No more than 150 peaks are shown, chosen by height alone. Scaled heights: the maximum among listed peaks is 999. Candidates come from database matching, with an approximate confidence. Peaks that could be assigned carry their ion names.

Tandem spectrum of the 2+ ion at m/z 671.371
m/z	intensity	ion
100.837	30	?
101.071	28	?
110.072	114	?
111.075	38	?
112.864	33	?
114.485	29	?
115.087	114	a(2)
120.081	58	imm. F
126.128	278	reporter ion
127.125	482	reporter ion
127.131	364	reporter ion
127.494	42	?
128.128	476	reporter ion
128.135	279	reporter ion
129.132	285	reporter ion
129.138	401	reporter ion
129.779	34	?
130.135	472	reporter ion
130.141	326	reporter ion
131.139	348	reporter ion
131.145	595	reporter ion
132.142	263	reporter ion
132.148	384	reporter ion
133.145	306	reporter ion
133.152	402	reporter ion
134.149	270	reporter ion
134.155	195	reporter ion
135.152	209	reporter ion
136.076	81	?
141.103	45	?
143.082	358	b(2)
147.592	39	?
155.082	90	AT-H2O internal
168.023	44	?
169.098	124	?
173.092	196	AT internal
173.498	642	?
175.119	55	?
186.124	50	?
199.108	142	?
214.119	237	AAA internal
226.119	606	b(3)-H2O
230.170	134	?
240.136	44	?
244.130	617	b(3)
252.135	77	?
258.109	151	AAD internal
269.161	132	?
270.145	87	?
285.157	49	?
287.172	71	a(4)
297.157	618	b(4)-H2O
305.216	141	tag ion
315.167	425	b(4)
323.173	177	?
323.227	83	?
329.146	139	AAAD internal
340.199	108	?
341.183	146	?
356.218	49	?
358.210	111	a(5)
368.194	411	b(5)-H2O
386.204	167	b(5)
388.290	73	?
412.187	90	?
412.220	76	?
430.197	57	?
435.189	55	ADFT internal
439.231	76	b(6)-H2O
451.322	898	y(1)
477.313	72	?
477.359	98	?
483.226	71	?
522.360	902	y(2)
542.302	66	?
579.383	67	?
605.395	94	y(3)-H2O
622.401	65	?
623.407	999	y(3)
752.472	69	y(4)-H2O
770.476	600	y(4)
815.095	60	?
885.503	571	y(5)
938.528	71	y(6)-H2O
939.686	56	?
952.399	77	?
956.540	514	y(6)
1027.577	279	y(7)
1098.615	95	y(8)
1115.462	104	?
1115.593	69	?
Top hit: AATAAADFTAK[+304.2071]
Confidence in the match: 0.99
Alternatives: none close
Modifications: a TMTpro tag on K11; Organism: Mus musculus; Observed mass: 1340.727 Da

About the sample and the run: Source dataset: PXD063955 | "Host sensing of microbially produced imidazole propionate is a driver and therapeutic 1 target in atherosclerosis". Taxon: Mus musculus. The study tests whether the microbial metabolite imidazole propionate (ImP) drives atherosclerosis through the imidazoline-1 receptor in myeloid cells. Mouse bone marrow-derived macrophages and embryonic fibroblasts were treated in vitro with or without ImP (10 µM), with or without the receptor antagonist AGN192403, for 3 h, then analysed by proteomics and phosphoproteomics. enzyme=trypsin. Mass spectrometer Orbitrap Fusion, fragmentation HCD.